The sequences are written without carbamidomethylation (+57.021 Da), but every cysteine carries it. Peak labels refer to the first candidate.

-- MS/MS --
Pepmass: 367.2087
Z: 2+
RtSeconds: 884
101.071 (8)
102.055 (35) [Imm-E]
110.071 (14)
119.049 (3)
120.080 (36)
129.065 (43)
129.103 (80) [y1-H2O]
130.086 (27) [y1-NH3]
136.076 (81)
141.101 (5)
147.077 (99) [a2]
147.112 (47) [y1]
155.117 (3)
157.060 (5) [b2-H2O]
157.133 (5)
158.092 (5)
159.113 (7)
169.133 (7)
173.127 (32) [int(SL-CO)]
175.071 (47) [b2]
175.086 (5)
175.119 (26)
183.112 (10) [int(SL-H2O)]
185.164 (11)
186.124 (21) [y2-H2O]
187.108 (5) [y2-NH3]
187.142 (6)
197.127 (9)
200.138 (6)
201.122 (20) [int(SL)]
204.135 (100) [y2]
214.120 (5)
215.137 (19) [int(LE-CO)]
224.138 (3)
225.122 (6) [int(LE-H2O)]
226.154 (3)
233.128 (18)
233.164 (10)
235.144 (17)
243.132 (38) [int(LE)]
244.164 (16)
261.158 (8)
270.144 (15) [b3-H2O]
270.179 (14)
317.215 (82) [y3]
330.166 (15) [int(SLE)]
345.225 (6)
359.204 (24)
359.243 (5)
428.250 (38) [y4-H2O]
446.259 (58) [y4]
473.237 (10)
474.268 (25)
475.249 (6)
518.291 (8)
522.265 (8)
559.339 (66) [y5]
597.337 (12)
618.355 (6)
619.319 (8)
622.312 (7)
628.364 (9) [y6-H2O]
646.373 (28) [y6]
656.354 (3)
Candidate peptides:
1) SSLEIGK [99%]
Modified residues: none; Calculated monoisotopic mass: 732.4018 Da; Share of listed intensity explained: 64%; Cleavages seen: 6 of 6; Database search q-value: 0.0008; Neutral mass: 732.403 Da; Residues the ladder does not order: none

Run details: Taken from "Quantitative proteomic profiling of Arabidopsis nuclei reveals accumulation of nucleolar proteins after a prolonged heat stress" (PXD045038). Species of origin: Arabidopsis thaliana. Percoll-gradient nuclei isolation from seedlings; nuclear proteins stacked in SDS-PAGE gel, in-gel trypsin digestion; nanoAcquity nanoLC coupled to Q Exactive Plus, data-dependent acquisition, label-free XIC quantification (Proline). Enzyme: trypsin. Instrument used: Q Exactive Plus.